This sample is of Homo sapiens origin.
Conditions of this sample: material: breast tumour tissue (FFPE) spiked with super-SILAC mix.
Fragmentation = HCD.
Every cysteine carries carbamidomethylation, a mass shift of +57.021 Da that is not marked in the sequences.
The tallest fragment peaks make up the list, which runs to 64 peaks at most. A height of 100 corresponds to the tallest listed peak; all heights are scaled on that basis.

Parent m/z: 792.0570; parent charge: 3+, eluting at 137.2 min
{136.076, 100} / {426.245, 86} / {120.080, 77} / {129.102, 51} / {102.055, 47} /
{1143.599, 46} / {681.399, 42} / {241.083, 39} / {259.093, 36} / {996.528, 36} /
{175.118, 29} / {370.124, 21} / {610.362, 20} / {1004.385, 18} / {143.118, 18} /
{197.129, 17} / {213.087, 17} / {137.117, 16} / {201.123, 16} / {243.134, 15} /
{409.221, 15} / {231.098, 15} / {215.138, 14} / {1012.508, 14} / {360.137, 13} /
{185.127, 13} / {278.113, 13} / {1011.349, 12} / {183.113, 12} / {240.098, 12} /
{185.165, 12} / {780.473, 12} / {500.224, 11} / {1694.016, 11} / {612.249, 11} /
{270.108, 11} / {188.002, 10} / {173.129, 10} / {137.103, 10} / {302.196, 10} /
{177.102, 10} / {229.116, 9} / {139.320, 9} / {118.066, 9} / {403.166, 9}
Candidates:
* EEELETEENKFSEVAALPGPR - strong
Chemical formula: C102H160N26O39 | Precursor mass error: +6.6 ppm | Bonds covered: 8 of 20 | Organism: Homo sapiens | Residues whose order the peaks leave open: E3-K10, S12-E13, A16-L17, P18-P20
Interpreted peaks:
a1	102.055
imm F	120.080
y1	175.118
AL internal	185.127
EV-CO internal	201.123
EL-CO internal	215.138
EV internal	229.116
a2	231.098
b2-H2O	241.083
EL internal	243.134
b2	259.093
a3	360.137
b3-H2O	370.124
y4-NH3	409.221
y4	426.245
y6	610.362
b5-H2O	612.249
y7	681.399
y8	780.473
y10	996.528
y11	1143.599